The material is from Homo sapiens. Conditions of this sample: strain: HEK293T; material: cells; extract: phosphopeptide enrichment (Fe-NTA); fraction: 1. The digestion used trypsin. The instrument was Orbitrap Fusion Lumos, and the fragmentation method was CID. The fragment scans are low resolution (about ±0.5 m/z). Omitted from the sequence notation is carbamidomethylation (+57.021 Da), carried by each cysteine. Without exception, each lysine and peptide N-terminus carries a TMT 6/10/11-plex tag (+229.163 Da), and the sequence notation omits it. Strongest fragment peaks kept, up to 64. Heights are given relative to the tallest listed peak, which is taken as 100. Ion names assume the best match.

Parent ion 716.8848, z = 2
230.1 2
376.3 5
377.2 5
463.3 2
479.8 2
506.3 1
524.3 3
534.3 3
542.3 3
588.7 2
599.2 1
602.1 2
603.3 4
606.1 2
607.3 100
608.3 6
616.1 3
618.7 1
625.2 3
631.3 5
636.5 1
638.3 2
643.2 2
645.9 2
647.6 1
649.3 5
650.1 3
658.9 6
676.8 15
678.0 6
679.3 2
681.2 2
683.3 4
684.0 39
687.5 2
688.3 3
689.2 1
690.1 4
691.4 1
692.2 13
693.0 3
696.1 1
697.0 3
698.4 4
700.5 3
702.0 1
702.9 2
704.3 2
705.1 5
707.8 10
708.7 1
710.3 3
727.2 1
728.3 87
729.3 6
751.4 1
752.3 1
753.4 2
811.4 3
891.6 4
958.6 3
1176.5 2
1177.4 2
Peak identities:
  376.3 y1
  534.3 y3
  631.3 y4
  728.3 y5
  524.3 b2
  705.1 b3
  710.3 y5-H2O
  811.4 y6-H3PO4
  958.6 y7-H3PO4
  607.3 b3-H3PO4
  704.3 b4-H3PO4
  707.8 prec-H2O++
  608.3 b3-H3PO4 isotope
  729.3 y5 isotope
Rank 1: FFT(ph)PPASK
Estimated confidence: 0.99
Modifications: phosphorylation on T3
Monoisotopic mass: 1431.7569 Da
Explained intensity: 57%
Bonds covered: 5 of 7
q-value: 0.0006